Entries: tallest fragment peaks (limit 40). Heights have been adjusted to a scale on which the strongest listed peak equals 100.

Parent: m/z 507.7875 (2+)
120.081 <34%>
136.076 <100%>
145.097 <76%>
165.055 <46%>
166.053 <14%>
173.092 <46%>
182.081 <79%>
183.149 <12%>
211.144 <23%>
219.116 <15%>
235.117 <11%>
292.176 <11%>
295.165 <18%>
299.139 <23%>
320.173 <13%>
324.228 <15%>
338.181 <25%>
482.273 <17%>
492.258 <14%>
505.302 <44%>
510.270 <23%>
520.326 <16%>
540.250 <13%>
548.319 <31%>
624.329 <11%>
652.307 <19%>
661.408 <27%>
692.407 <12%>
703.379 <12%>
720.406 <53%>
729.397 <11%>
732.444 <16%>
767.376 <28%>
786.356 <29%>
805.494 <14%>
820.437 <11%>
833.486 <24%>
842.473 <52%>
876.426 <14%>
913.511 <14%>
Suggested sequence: TALSHPLLY
Assignment confidence: 99%
Precursor error: +5.8 ppm
Backbone bonds with an ion: 6 of 8
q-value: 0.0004
Precursor neutral mass: 1013.560 Da
Ions assigned:
120.081 <34%> "n/a"
136.076 <100%> "imm Y"
145.097 <76%> "a2"
165.055 <46%> "n/a"
166.053 <14%> "n/a"
173.092 <46%> "b2"
182.081 <79%> "y1"
183.149 <12%> "int(PL-CO)"
211.144 <23%> "int(PL)"
219.116 <15%> "n/a"
235.117 <11%> "int(HP)"
292.176 <11%> "n/a"
295.165 <18%> "y2"
299.139 <23%> "n/a"
320.173 <13%> "int(LSH-H2O)"
324.228 <15%> "int(PLL)"
338.181 <25%> "int(LSH)"
482.273 <17%> "a5"
492.258 <14%> "b5-H2O"
505.302 <44%> "y4"
510.270 <23%> "b5"
520.326 <16%> "n/a"
540.250 <13%> "n/a"
548.319 <31%> "n/a"
624.329 <11%> "n/a"
652.307 <19%> "n/a"
661.408 <27%> "n/a"
692.407 <12%> "a7"
703.379 <12%> "n/a"
720.406 <53%> "b7"
729.397 <11%> "y6"
732.444 <16%> "n/a"
767.376 <28%> "n/a"
786.356 <29%> "n/a"
805.494 <14%> "a8"
820.437 <11%> "n/a"
833.486 <24%> "b8"
842.473 <52%> "y7"
876.426 <14%> "n/a"
913.511 <14%> "y8"

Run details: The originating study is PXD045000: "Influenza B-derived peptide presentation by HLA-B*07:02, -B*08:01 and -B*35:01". Organism of origin: Homo sapiens. Recorded for this sample: strain: C1R.B*35:01; material: B-lymphoblastoid cells; genotype: transfected with HLA-B*35:01; treatment: uninfected; extract: HLA class I peptides immunopurified with W6/32 antibody; fraction: pool 2. No enzymatic digestion preceded the measurement of these peptides. The instrument was Q Exactive.